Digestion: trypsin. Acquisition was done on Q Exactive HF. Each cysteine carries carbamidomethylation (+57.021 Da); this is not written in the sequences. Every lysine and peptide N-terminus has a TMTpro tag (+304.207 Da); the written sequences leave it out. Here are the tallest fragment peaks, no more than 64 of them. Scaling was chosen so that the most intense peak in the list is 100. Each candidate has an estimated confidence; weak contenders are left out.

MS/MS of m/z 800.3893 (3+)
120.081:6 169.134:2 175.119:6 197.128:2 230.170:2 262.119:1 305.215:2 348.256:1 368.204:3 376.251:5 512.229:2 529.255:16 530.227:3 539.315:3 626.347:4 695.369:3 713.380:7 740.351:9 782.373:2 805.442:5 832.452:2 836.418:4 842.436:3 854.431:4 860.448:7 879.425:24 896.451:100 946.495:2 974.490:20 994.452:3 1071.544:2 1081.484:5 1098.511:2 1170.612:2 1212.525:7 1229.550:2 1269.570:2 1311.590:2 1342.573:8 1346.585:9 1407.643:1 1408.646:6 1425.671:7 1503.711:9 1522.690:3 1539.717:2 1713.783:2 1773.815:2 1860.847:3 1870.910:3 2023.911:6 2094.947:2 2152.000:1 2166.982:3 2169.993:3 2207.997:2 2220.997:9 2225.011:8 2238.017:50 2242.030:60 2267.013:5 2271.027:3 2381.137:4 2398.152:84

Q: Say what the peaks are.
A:
175.12  y1 +R
529.26  y4 +PPC
896.45  y7 +PNR
1098.51  y9 +SD
1229.55  y10 +M
1425.67  y12 +PV
1539.72  y13 +N
1773.82  y15 +SF
1860.85  y16 +S
2023.91  y17 +Y
376.25  b1 +A
539.32  b2 +Y
626.35  b3 +S
713.38  b4 +S
860.45  b5 +F
974.49  b6 +N
1071.54  b7 +P
1170.61  b8 +V
1503.71  b11 +MSD
1870.91  b14 +PNR
512.23  y4-NH3
782.37  y6-NH3
879.43  y7-NH3
994.45  y8-NH3
1081.48  y9-NH3
1212.53  y10-NH3
1311.59  y11-NH3
1408.65  y12-NH3
1522.69  y13-NH3
695.37  b4-H2O
842.44  b5-H2O
348.26  a1
832.45  a5
946.50  a6
169.13  internal-PV-CO
197.13  internal-PV
262.12  internal-FN
368.20  internal-PNR
530.23  internal-PVMSD
120.08  immonium F
305.22  cleaved tag

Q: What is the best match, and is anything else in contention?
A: AYSSFNPVMSDPNRPPCR [99%]

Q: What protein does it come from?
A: Carboxypeptidase E (Cpe, P15087), residues 284 to 301.

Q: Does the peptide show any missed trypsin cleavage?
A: None present.